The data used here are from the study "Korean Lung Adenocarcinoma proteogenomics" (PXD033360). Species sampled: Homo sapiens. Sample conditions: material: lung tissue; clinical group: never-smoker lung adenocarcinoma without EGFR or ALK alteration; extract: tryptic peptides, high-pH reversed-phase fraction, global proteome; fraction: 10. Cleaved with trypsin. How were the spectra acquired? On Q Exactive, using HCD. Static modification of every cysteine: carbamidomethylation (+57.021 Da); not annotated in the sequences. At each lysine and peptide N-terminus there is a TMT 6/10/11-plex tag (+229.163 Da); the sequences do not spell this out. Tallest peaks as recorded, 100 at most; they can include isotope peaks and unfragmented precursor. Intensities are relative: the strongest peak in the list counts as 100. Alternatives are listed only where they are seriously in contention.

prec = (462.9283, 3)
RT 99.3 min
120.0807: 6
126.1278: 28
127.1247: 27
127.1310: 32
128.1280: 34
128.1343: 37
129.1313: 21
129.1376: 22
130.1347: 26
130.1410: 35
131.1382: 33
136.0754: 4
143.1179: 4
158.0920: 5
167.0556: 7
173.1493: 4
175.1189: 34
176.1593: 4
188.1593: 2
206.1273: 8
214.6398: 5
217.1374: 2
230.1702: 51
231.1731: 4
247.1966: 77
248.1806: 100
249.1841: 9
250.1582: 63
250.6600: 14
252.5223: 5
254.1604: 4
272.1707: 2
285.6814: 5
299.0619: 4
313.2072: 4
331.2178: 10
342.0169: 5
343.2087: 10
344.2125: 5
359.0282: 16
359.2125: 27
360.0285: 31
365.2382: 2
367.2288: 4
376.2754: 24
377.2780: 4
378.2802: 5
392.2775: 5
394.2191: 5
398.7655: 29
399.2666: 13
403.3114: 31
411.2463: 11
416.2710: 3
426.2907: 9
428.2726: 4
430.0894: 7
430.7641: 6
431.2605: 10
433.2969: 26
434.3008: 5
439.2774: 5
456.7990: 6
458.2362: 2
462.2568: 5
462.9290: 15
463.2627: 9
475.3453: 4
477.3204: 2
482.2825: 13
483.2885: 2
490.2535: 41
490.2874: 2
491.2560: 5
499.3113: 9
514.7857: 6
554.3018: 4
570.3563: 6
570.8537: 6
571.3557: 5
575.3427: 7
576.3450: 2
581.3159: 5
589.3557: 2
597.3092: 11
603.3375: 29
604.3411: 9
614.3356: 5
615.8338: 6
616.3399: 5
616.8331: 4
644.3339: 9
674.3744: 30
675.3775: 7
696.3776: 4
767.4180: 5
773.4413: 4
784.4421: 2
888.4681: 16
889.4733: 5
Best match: EMLAVDAPRR, 0.99
Chemical formula: C56[13C]4H104N17[15N]O17S | Calculated monoisotopic mass: 1385.7652 Da | Bonds covered: 9 of 9 | Protein match: Insulin-degrading enzyme (IDE, P14735) | Taxon: Homo sapiens | Neutral mass: 1385.763 Da
Peak identities:
| m/z | ion |
|---|---|
| 126.1278 | tag reporter |
| 127.1247 | tag reporter |
| 127.1310 | tag reporter |
| 128.1280 | tag reporter |
| 128.1343 | tag reporter |
| 129.1313 | tag reporter |
| 129.1376 | tag reporter |
| 130.1347 | tag reporter |
| 130.1410 | tag reporter |
| 131.1382 | tag reporter |
| 158.0920 | y(1)-NH3 |
| 175.1189 | y(1) |
| 206.1273 | y(3)-NH3 2+ |
| 214.6398 | y(3) 2+ |
| 230.1702 | tag ion |
| 231.1731 | tag ion 13C |
| 250.1582 | y(4) 2+ |
| 250.6600 | y(4) 2+ 13C |
| 313.2072 | y(2)-H2O |
| 331.2178 | y(2) |
| 359.2125 | b(1) |
| 411.2463 | y(3)-NH3 |
| 428.2726 | y(3) |
| 462.9290 | parent 3+ |
| 463.2627 | parent 3+ 13C |
| 482.2825 | y(4)-NH3 |
| 483.2885 | y(4)-NH3 13C |
| 490.2535 | b(2) |
| 491.2560 | b(2) 13C |
| 499.3113 | y(4) |
| 514.7857 | y(9) 2+ |
| 575.3427 | a(3) |
| 576.3450 | a(3) 13C |
| 597.3092 | y(5)-NH3 |
| 603.3375 | b(3) |
| 604.3411 | b(3) 13C |
| 614.3356 | y(5) |
| 674.3744 | b(4) |
| 675.3775 | b(4) 13C |
| 696.3776 | y(6)-NH3 |
| 767.4180 | y(7)-NH3 |
| 773.4413 | b(5) |
| 784.4421 | y(7) |
| 888.4681 | b(6) |
| 889.4733 | b(6) 13C |